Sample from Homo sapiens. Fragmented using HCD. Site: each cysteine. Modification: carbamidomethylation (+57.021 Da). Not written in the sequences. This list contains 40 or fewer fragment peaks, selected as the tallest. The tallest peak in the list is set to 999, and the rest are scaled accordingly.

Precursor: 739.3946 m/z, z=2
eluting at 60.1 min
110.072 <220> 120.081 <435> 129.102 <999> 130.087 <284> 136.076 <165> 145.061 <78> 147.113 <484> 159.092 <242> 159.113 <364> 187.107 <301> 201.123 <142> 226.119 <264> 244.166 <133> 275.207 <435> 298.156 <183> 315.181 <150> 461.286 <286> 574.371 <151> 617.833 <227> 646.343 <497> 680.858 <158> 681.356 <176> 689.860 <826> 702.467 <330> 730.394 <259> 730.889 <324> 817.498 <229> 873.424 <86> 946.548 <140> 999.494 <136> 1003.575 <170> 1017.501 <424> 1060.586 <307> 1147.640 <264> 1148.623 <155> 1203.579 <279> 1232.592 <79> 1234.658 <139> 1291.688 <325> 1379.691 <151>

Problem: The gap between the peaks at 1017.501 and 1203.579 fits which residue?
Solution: Delta = 186.078; match: tryptophan (W) (residue mass 186.079).

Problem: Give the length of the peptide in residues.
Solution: The peptide is 13 residues long.

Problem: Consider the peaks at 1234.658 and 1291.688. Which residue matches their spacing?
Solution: Gap: 57.030 | Match: glycine (G) | Residue mass: 57.021

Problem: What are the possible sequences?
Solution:
  VSGSSGWDKLWKK [0.99]

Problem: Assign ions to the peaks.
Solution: y(1)-H2O at 129.102; y(12)++ at 689.860; y(11)++ at 646.343; y(1) at 147.113; y(2) at 275.207; b(10) at 1017.501; a(2) at 159.113; y(5) at 702.467; y(11) at 1291.688; y(8) at 1060.586; b(2) at 187.107; y(3) at 461.286; y(1)-NH3 at 130.087; b(11) at 1203.579; b(3)-H2O at 226.119; p-H2O++ at 730.394; Imm-W at 159.092; y(6) at 817.498; y(10)++ at 617.833; y(12)-H2O++ 13C at 681.356; y(7) at 1003.575; y(12)-H2O++ at 680.858; y(4) at 574.371; internal WK at 315.181; y(10) at 1234.658; b(10)-H2O at 999.494; internal SG at 145.061

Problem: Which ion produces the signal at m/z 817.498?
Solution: You are looking at y(6) at m/z 817.498, which corresponds to the last 6 residues (DKLWKK), charge 1+.

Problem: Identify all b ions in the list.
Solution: b2, b10 and b11.